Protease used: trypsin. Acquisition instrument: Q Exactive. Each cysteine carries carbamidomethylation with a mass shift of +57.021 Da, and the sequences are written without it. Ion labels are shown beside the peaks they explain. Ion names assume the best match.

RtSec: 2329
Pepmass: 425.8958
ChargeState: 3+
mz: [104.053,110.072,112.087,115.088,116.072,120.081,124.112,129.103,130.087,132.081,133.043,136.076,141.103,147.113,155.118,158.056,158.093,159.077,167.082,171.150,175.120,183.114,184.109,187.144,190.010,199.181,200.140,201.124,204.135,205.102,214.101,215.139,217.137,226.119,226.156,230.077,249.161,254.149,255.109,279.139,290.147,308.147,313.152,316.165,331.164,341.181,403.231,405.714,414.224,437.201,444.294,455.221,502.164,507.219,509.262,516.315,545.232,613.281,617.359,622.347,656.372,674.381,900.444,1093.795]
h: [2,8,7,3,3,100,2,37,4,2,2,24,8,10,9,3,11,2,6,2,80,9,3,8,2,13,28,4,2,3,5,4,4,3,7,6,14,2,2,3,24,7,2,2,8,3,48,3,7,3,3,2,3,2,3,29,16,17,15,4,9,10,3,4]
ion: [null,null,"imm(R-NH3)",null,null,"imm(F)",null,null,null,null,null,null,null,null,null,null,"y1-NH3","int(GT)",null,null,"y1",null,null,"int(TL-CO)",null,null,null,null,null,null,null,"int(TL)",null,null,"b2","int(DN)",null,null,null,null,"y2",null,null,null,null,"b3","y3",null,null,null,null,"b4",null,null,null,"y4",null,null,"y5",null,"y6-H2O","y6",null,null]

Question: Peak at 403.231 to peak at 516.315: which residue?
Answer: The interval measures 113.084 and matches leucine or isoleucine (L/I), residue mass 113.084.

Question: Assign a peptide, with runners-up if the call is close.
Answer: PKDNFGTLIDR (almost certain)

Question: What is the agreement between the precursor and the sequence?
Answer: Calculated m/z: 425.8946; error: +2.9 ppm.

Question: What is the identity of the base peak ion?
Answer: Peak at m/z 120.081, assigned imm(F): the immonium ion of phenylalanine.